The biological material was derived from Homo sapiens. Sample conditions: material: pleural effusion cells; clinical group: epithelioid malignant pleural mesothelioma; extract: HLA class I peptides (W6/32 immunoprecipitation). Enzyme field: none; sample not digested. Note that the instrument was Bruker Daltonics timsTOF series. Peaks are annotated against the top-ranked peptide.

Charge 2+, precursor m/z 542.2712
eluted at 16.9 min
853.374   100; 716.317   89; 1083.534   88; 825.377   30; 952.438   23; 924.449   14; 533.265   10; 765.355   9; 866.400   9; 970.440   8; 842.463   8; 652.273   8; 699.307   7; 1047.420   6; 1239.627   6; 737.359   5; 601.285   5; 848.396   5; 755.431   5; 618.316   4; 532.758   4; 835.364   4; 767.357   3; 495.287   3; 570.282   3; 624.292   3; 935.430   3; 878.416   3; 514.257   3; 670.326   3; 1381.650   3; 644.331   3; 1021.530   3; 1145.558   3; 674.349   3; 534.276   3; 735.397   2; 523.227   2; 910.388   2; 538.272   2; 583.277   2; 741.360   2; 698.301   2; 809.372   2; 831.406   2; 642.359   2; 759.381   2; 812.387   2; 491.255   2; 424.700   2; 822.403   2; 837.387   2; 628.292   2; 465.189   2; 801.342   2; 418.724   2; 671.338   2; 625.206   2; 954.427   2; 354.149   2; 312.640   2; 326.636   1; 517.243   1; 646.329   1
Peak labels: y5 = 570.282, y7 +EI = 812.387, b4 = 514.257, b5 +S = 601.285, b6 +D = 716.317, b7 +H = 853.374, b8 +V = 952.438, b5-H2O = 583.277, b6-H2O = 698.301, b7-H2O = 835.364, b8-NH3 = 935.430, a7 = 825.377, a8 = 924.449, precursor-H2O++ = 533.265, precursor = 1083.534
Possible peptides:
1. DREISDHVL 99%
Calculated mass: 1082.5356 Da | Error: -7.2 ppm | Matched intensity: 70% | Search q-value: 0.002 | Precursor neutral mass: 1082.528 Da | Order taken from the database: D1-R2, E3-I4